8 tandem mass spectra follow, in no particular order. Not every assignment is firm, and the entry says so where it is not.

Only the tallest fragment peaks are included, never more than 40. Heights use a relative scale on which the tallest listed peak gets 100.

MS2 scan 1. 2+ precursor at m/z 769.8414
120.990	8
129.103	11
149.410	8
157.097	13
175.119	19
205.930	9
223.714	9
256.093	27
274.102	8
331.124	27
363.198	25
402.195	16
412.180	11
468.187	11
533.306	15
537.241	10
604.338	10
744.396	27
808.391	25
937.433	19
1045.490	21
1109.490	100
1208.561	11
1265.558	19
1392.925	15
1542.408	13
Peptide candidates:
1. DSAGVD[Carbamidomethyl]EGM[Oxidation]AGLSTR, 0.75
Annotated peaks:
175.119  y1
363.198  y3
533.306  y5
604.338  y6
808.391  y8
937.433  y9
1109.490  y10
1208.561  y11
1265.558  y12
274.102  b3
331.124  b4
744.396  y8-64
1045.490  y10-64
256.093  b3-18
412.180  b5-18
129.103  GV-28 internal
157.097  GV internal

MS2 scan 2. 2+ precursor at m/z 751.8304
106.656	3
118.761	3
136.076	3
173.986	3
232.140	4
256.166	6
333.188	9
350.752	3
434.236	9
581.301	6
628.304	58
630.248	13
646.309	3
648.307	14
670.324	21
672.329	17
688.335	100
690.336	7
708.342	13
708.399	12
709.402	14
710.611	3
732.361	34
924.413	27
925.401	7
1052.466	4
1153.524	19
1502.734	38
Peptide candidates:
1. TTM[Oxidation]TQNNN[Deamidated]FTTGR, 0.45
2. TTM[Oxidation]TQN[Deamidated]NNFTTGR, 0.30
3. TTM[Oxidation]TQNN[Deamidated]NFTTGR, 0.25
The fragments leave the site open.
Annotated peaks for the leading candidate:
232.140  y2
333.188  y3
434.236  y4
581.301  y5
924.413  y8
1052.466  y9
1153.524  y10

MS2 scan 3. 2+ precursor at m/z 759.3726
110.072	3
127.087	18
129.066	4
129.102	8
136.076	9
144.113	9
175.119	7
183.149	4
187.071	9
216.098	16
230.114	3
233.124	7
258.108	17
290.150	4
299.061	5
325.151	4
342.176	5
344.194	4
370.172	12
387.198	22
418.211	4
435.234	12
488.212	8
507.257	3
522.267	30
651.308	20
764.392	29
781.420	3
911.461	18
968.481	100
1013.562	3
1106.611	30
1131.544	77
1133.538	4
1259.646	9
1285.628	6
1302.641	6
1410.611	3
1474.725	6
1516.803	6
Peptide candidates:
1. TNK[Carbamyl]YGFLESPYR, 0.90
Mods: carbamylation on K3 | Chemical formula: C69H100N18O21
Annotated peaks:
175.119  y1
435.234  y3
522.267  y4
651.308  y5
764.392  y6
911.461  y7
968.481  y8
1131.544  y9
1302.641  y10
216.098  b2
387.198  b3
418.211  y3-17
1285.628  y10-17
370.172  b3-17
136.076  imm(Y)

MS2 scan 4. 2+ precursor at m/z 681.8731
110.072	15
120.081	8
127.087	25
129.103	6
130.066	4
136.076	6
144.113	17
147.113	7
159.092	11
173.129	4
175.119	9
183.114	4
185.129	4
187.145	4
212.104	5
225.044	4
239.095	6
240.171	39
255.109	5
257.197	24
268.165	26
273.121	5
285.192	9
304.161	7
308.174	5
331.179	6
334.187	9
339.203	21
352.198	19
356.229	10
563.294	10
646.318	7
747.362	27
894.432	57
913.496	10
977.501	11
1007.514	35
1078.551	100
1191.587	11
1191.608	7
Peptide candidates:
1. K[Carbamyl]IALFTNVEER, 0.85
Mods: carbamylation on K1 | Chemical formula: C60H99N17O19
Annotated peaks:
175.119  y1
304.161  y2
646.318  y5
747.362  y6
894.432  y7
1007.514  y8
1078.551  y9
285.192  b2
356.229  b3
268.165  b2-17
339.203  b3-17
144.113  a1
257.197  a2
185.129  IA internal
120.081  imm(F)

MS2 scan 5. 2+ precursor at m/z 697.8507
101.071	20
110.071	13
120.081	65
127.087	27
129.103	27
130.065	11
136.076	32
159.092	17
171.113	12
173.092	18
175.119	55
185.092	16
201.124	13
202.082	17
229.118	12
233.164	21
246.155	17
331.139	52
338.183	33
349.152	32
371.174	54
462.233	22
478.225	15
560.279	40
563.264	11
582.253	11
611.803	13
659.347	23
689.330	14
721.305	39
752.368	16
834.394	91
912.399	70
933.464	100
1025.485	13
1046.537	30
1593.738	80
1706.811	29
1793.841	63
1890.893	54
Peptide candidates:
1. [Carbamidomethyl]-GSFIVLQDSSER, 0.60
Annotated peaks:
175.119  y1
478.225  y4
721.305  y6
834.394  y7
933.464  y8
1046.537  y9
202.082  b2
349.152  b3
462.233  b4
331.139  b3-18
689.330  p-17^2
101.071  imm(Q)
120.081  imm(F)

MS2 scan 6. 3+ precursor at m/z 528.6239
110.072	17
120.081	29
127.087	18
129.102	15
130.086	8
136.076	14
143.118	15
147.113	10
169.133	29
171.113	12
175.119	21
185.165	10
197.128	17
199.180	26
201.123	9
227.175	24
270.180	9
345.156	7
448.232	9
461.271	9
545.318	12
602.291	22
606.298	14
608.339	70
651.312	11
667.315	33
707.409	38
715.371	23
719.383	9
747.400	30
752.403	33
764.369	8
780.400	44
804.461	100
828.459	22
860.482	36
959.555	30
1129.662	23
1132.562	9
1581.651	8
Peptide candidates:
1. [Carbamyl]-GGTTHLGLPVFNTVK, 0.35
Annotated peaks:
147.113  y1
461.271  y4
608.339  y5
707.409  y6
804.461  y7
667.315  b7
780.400  b8
719.383  b14^2
129.102  y1-18
130.086  y1-17
752.403  a8
143.118  LG-28 internal
169.133  PV-28 internal
171.113  LG internal
197.128  PV internal
201.123  TV internal
110.072  imm(H)
120.081  imm(F)

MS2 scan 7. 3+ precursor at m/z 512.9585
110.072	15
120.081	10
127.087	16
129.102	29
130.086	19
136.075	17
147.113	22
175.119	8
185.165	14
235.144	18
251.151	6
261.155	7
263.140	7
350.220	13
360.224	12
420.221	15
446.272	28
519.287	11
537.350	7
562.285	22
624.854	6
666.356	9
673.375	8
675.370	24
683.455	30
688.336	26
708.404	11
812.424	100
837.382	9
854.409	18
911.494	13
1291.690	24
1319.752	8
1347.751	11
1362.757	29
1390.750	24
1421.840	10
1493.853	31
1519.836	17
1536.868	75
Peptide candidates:
1. DRPAAGK[Carbamyl]DIRPAVK, 0.35
Annotated peaks:
147.113  y1
683.455  y6
1421.840  y13
854.409  b8
1291.690  b12
1390.750  b13
129.102  y1-18
130.086  y1-17
624.854  y12-17^2
837.382  b8-17
1362.757  a13
1536.868  p

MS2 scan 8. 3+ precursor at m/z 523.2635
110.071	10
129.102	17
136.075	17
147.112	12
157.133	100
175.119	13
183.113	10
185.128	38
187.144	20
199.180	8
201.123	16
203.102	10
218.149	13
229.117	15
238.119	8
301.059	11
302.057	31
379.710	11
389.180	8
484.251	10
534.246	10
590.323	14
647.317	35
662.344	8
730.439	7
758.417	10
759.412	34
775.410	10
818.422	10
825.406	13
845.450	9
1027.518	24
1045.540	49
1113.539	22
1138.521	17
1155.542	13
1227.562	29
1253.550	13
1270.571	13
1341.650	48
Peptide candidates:
1. ALLDSSYK[Carbamyl]YHEAK, 0.75
Annotated peaks:
147.112  y1
218.149  y2
484.251  y4
647.317  y5
818.422  y6
1155.542  y9
1270.571  y10
185.128  b2
129.102  y1-18
201.123  y2-17
1138.521  y9-17
1253.550  y10-17
157.133  a2
229.117  LD internal
110.071  imm(H)
136.075  imm(Y)

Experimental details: The sample is from Pseudomonas aeruginosa BWHPSA046. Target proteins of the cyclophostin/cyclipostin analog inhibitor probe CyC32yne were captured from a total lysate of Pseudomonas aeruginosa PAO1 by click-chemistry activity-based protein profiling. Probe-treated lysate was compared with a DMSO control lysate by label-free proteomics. Protease used: trypsin. The instrument in this experiment was Q Exactive Plus. Fragments with a clear isotope pattern were recalculated as singly charged ions.